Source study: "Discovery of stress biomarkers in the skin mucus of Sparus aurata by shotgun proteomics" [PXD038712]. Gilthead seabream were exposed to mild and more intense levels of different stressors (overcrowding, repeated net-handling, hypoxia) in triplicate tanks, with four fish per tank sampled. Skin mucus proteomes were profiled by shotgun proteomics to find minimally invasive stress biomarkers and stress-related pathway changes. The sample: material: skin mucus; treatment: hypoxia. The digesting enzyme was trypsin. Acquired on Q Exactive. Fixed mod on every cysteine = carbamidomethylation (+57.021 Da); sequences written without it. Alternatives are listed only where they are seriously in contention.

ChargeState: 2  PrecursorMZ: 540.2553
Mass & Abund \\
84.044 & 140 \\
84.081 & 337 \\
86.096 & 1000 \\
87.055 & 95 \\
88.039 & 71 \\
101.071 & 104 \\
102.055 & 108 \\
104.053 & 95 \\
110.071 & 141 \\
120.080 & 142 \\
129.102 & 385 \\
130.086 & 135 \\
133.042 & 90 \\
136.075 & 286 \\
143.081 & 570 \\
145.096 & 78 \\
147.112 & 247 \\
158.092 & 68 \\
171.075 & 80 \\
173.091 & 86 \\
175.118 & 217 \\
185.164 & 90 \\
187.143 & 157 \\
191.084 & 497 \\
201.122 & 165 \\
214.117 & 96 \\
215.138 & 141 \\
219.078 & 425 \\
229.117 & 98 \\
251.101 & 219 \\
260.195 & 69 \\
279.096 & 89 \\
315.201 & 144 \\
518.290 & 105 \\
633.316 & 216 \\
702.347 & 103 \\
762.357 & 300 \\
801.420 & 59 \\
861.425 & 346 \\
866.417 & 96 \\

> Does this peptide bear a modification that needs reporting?
None to report.

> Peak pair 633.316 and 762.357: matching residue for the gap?
The gap is 129.041, which matches glutamate (E), residue mass 129.043.

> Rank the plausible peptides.
SMVEDEITR [almost certain, 99%]

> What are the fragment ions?
175.118  y1
518.290  y4
633.316  y5
762.357  y6
861.425  y7
219.078  b2
158.092  y1-NH3
191.084  a2
187.143  internal IT-CO
201.122  internal VE-CO
215.138  internal IT
229.117  internal VE
84.044  imm E-H2O
86.096  imm L/I
88.039  imm D
102.055  imm E
104.053  imm M

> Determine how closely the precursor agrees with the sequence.
The theoretical m/z is 540.2555, which gives an error of -0.4 ppm.

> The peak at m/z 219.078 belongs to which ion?
The peak at m/z 219.078 is the ion b2, which here means the first 2 residues (SM), charge 1+.

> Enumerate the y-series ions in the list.
y1, y4, y5, y6 and y7.